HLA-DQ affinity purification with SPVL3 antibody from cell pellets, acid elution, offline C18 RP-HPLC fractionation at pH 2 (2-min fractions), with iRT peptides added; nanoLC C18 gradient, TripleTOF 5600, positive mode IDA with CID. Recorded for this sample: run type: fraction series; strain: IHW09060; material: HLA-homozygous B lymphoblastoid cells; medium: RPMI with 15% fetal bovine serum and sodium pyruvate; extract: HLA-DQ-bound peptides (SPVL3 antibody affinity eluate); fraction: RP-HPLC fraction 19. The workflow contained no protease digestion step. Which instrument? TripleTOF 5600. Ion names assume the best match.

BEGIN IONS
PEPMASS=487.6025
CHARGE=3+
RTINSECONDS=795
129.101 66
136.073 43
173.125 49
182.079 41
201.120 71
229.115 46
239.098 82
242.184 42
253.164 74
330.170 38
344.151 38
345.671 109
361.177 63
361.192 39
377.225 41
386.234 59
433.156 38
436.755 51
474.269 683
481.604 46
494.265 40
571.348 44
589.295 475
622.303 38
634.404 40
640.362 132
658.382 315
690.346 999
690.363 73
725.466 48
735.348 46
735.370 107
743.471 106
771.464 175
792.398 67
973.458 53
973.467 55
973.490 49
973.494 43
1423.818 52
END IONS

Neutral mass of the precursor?
The expression (m/z − 1.00728) × 3 evaluates to 1459.786 Da.

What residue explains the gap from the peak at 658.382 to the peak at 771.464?
Gap 113.082: leucine or isoleucine (L/I), residue mass 113.084.

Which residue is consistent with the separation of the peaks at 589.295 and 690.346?
The gap is 101.051, which matches threonine (T), residue mass 101.048.

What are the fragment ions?
690.346: y6
474.269: y4
589.295: y5
658.382: b6
771.464: b7
640.362: b6-H2O
345.671: y6++
743.471: a7
201.120: int(TV)
361.177: y3
386.234: b7++
436.755: b8++
173.125: int(TV-CO)
481.604: precursor-H2O+++
229.115: y4-NH3++
571.348: b5
242.184: b2
377.225: b7-H2O++
494.265: b9++
344.151: y3-NH3
330.170: int(TVE)

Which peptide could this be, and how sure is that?
* IKTVESITDIRAD [0.99]

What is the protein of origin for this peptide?
Lysosome-associated membrane glycoprotein 1 (LAMP1, P11279), residues 136 to 148.

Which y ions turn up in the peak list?
y3, y4, y5 and y6.

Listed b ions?
b2, b5, b6, b7, b8 and b9.